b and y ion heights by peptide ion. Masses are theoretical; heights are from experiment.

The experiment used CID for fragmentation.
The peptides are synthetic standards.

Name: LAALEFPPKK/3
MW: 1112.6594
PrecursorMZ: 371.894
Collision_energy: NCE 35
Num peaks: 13
147.113 1 y1
185.128 13 b2
235.160 4 y4 2+
256.166 2 b3
308.694 14 y5 2+
429.758 5 y7 2+
465.276 100 y8 2+
469.313 5 y4
498.292 5 b5
500.795 45 y9 2+
616.382 2 y5
645.361 1 b6
745.424 2 y6

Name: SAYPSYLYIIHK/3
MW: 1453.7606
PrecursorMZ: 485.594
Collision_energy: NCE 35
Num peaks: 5
159.076 4 b2
322.140 3 b3
567.321 28 y9 2+
648.853 100 y10 2+
684.372 3 y11 2+

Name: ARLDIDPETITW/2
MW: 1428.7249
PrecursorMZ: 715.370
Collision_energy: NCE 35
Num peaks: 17
205.097 4 y1
306.145 52 y2
419.229 3 y3
456.257 3 b4
506.259 5 b9 2+
520.277 4 y4
562.801 13 b10 2+
569.341 15 b5
613.325 100 b11 2+
684.367 36 b6
746.372 21 y6
861.399 8 y7
910.463 9 b8
974.483 1 y8
1011.511 13 b9
1124.595 91 b10
1225.642 26 b11

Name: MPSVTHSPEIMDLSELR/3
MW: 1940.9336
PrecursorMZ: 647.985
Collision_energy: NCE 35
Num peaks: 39
229.101 5 b2
288.203 10 y2
370.673 3 b7 2+
415.201 2 b4
417.246 9 y3
419.200 2 b8 2+
432.218 7 y7 2+
483.721 14 b9 2+
488.760 5 y8 2+
504.278 40 y4
516.249 5 b5
540.263 42 b10 2+
553.282 2 y9 2+
601.808 30 y10 2+
605.783 21 b11 2+
617.362 29 y5
653.308 2 b6
663.297 37 b12 2+
713.853 1 y12 2+
719.839 14 b13 2+
732.389 54 y6
740.340 12 b7
763.355 7 b14 2+
764.377 9 y13 2+
813.911 7 y14 2+
827.876 8 b15 2+
837.392 1 b8
857.427 50 y15 2+
863.429 38 y7
884.418 4 b16 2+
905.954 100 y16 2+
966.435 12 b9
976.513 10 y8
1079.519 13 b10
1105.556 2 y9
1202.609 4 y10
1210.559 1 b11
1289.641 1 y11
1325.586 1 b12

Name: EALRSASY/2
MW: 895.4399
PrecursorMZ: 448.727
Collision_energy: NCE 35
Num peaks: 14
182.081 92 y1
201.087 19 b2
269.113 100 y2
292.145 2 y5 2+
314.171 2 b3
340.150 5 y3
348.687 12 y6 2+
358.190 19 b7 2+
427.182 9 y4
470.272 4 b4
583.283 8 y5
628.341 18 b6
696.367 10 y6
715.373 34 b7

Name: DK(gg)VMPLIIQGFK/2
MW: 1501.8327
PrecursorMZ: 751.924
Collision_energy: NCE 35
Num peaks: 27
294.181 4 y2
351.203 13 y3
353.218 2 y6 2+
358.172 30 b2
399.713 2 b6 2+
456.255 5 b7 2+
457.241 72 b3
458.287 37 y8 2+
479.261 11 y4
512.797 6 b8 2+
523.807 5 y9 2+
573.341 5 y10 2+
588.281 89 b4
592.345 26 y5
605.337 7 b10 2+
678.871 7 b11 2+
685.334 11 b5
705.429 20 y6
798.418 6 b6
818.513 3 y7
911.502 23 b7
915.566 100 y8
1024.586 8 b8
1046.607 61 y9
1145.675 35 y10
1152.645 5 b9
1356.734 1 b11

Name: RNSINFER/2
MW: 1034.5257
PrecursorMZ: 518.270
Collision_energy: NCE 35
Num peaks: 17
175.119 42 y1
271.151 4 b2
304.162 4 y2
358.183 6 b3
366.693 4 b6 2+
383.198 1 y6 2+
431.214 3 b7 2+
440.220 4 y7 2+
451.230 11 y3
471.267 15 b4
565.273 8 y4
585.310 25 b5
678.357 8 y5
732.379 23 b6
765.389 17 y6
861.421 100 b7
879.432 37 y7